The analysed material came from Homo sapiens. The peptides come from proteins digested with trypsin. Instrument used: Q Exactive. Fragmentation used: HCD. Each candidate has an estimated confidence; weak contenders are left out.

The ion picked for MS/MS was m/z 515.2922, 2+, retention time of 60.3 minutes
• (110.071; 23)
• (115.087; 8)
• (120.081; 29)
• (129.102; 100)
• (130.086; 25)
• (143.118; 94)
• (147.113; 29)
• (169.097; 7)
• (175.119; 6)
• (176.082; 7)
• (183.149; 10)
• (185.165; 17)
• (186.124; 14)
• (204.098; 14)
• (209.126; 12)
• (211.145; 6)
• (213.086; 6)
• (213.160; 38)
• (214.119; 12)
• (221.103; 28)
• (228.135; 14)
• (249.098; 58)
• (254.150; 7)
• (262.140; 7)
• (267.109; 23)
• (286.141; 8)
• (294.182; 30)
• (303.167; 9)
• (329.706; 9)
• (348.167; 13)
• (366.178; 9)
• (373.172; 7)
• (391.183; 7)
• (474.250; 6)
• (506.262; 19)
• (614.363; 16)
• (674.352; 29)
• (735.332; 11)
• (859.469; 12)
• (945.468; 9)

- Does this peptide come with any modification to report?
  Yes, the following: carbamidomethylation on the N-terminus.

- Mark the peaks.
  147.113 is y1 | 294.182 is y2 | 506.262 is y4 | 674.352 is y6 | 859.469 is y8 | 228.135 is b2 | 129.102 is y1-18 | 130.086 is y1-17 | 254.150 is b5-17^2+ | 143.118 is a1 | 120.081 is immonium F

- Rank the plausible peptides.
  [Carbamidomethyl]-IGKPAPDFK
Probability correct: 0.85

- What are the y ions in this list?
  y1, y2, y4, y6 and y8.

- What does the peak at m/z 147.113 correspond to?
  Identity of m/z 147.113: y1 - the last residue (K), charge 1+.